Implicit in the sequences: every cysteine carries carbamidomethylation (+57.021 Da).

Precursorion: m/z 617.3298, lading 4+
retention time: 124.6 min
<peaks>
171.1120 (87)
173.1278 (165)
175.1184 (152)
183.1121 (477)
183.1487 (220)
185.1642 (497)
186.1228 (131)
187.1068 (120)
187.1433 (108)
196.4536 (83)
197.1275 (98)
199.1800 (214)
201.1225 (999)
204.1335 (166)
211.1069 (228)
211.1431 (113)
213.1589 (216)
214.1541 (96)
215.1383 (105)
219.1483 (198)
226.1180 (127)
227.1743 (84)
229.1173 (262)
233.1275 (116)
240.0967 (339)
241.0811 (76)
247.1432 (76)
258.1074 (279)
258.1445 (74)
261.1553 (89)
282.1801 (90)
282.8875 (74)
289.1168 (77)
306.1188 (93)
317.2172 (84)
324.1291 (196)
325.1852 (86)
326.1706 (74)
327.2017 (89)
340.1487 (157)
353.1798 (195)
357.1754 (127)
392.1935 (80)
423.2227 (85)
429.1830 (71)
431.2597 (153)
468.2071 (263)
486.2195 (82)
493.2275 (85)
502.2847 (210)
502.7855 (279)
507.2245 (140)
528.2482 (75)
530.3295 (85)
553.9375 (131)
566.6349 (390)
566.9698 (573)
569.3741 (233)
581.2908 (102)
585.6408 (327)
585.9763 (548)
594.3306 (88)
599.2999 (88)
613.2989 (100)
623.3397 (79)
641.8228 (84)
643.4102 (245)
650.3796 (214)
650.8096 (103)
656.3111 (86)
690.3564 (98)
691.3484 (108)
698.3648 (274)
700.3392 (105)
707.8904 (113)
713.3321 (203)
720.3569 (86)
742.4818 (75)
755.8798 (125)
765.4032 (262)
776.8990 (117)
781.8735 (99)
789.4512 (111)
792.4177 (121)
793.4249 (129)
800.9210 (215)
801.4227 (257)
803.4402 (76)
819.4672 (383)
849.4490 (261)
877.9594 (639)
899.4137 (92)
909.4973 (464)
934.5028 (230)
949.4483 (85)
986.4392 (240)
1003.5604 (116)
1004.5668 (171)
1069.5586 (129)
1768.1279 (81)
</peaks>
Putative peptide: EVEQLLGPADDTRYHVLVNLGK
Conf.: confident
Modified residues: none
Chemical formula: C109H176N30O35
Calculated monoisotopic mass: 2465.2914 Da
Error: -0.5 ppm
Bond coverage: 15 of 21
Species: Sparus aurata
Precursor neutral mass: 2465.290 Da
Residues whose order the peaks leave open: E1-V2, E3-Q4, T12-H15, G21-K22
Ion assignments:
m/z 204.1335: y2
m/z 317.2172: y3
m/z 431.2597: y4
m/z 530.3295: y5
m/z 643.4102: y6
m/z 742.4818: y7
m/z 650.3796: y11 2+
m/z 707.8904: y12 2+
m/z 765.4032: y13 2+
m/z 800.9210: y14 2+
m/z 849.4490: y15 2+
m/z 566.6349: y15 3+
m/z 877.9594: y16 2+
m/z 585.6408: y16 3+
m/z 934.5028: y17 2+
m/z 623.3397: y17 3+
m/z 229.1173: b2
m/z 486.2195: b4
m/z 599.2999: b5
m/z 186.1228: y2-H2O
m/z 187.1068: y2-NH3
m/z 792.4177: y14-NH3 2+
m/z 211.1069: b2-H2O
m/z 340.1487: b3-H2O
m/z 468.2071: b4-H2O
m/z 581.2908: b5-H2O
m/z 201.1225: a2
m/z 226.1180: internal GPA
m/z 327.2017: internal LVN
m/z 357.1754: internal VEQ
m/z 566.9698: y15 3+ isotope
m/z 585.9763: y16 3+ isotope
m/z 801.4227: y14 2+ isotope

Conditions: The sample analysed here came from Sparus aurata. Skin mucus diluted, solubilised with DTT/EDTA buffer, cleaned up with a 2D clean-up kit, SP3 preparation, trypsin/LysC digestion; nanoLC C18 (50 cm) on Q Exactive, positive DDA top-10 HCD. The digesting enzyme was trypsin. Measured on Q Exactive.